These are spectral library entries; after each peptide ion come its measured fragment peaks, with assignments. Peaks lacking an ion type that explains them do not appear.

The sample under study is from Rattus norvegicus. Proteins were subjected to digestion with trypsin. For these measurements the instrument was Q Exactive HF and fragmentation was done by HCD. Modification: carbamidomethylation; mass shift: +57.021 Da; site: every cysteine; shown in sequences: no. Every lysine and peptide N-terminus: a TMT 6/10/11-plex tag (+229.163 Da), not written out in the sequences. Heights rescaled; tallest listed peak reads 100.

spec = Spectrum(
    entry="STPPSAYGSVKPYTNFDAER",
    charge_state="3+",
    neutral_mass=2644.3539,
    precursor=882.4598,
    mzs=[136.076, 175.119, 230.170, 304.131, 317.202, 322.142, 375.199, 390.255, 400.241, 418.251, 735.382, 767.438, 770.423, 856.949, 857.447, 876.461, 933.491, 938.479, 1066.049, 1077.537, 1112.502, 1114.564, 1136.101, 1236.130, 1469.763],
    intensities=[20, 48, 70, 10, 34, 16, 89, 21, 9, 77, 24, 100, 16, 10, 12, 32, 8, 10, 20, 11, 81, 93, 40, 24, 15],
    ion=["Y immonium", "y1", "cleaved tag", "int SAY-H2O", "b1", "int SAY", "y3", "a2", "b2-H2O", "b2", "y10^2", "b11^2", "b6", "y13^2", "y13^2 iso1", "precursor-H2O^3", "b7", "y14^2", "y17^2", "b9", "y9", "y18^2", "b17^2", "b19^2", "y10"]
)
Conf.: confident, 99%

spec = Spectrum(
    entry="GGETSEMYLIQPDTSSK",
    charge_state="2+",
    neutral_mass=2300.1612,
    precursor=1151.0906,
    mzs=[230.170, 376.276, 463.308, 473.255, 574.301, 651.389, 790.378, 863.468, 921.417, 973.515, 974.500, 991.525, 1084.483, 1104.606, 1142.088, 1197.565, 1217.698, 1310.653, 1380.750, 1438.708, 1650.786],
    intensities=[80, 14, 11, 12, 7, 44, 23, 100, 25, 7, 17, 36, 33, 23, 16, 38, 14, 41, 10, 40, 10],
    ion=["cleaved tag", "y1", "y2", "b3", "b4", "y4", "b6", "y6", "b7", "y7-H2O", "y7-NH3", "y7", "b8", "y8", "precursor-H2O^2", "b9", "y9", "b10", "y10", "b11", "b13"]
)
Conf.: confident, 99%

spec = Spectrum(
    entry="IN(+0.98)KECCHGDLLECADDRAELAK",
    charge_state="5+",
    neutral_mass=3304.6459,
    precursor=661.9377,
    mzs=[110.072, 133.043, 230.171, 343.255, 376.275, 447.315, 458.794, 467.907, 472.796, 486.913, 516.307, 525.256, 552.813, 560.398, 562.951, 573.823, 600.647, 609.337, 632.833, 643.664, 658.537, 658.736, 681.344, 689.352, 744.874, 753.876, 759.026, 787.380, 810.421, 843.919, 866.955, 924.476, 952.985],
    intensities=[26, 5, 12, 4, 19, 10, 19, 8, 4, 10, 49, 100, 8, 5, 30, 6, 11, 14, 19, 12, 8, 4, 4, 42, 11, 61, 7, 17, 27, 7, 17, 11, 19],
    ion=["H immonium", "C(cam) immonium", "cleaved tag", "b1", "y1", "y2", "y6^2", "b7^3", "b4^2", "b8^3", "y7^2", "b9^3", "b5^2", "y3", "b10^3", "y8^2", "b11^3", "y9^2", "b6^2", "b12^3", "precursor-NH3^5", "precursor-NH3^5 iso1", "y16^3", "y10^2", "y11-H2O^2", "y11^2", "b15^3", "b9^2", "y12^2", "b10^2", "y13^2", "y14^2", "y15^2"]
)
Conf.: probable, 95%